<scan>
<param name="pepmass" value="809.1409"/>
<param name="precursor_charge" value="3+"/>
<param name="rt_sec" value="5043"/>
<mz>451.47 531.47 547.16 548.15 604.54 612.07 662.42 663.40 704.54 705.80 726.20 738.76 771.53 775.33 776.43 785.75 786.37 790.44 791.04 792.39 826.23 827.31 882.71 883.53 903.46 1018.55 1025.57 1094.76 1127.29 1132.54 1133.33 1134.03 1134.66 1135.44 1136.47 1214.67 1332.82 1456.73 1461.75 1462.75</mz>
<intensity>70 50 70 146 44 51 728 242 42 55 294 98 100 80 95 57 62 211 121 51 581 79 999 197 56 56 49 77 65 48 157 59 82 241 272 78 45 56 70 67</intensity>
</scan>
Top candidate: (+304.21)-K(+304.21)LQDEIDEALPNK(+304.21)
ID confidence: almost certain
Modified residues: a TMTpro tag on the N-terminus, a TMTpro tag on K1 and a TMTpro tag on K13 | Calculated monoisotopic mass: 2424.4046 Da | Precursor error: -1.5 ppm | Matched intensity: 55% | Protein match: Cytochrome P450 3A11 (Cyp3a11, Q64459) | Protein positions: 331-343 | Order not shown by the fragments: K1-D4, I6-D7, P11-N12
Ions assigned:
mz,ion
451.47,y_1
662.42,y_3
775.33,y_4
1332.82,y_9
612.07,b_5^2+
726.20,b_7^2+
790.44,b_8^2+
826.23,b_9^2+
882.71,b_10^2+
663.40,y_3 isotope

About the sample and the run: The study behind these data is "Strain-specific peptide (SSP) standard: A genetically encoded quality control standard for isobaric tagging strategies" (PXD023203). Sample: Mus musculus. Sample conditions: material: liver; mixed channels: liver from 8 mouse strains (129S1/SvImJ, A/J, C57BL/6J, CAST/EiJ, NOD/ShiLtJ, NZO/HlLtJ, PWK/PhJ, WSB/EiJ). The digestion used trypsin. The instrument was Orbitrap Eclipse, and the fragmentation method was CID. The fragment scans are low resolution (about ±0.5 m/z).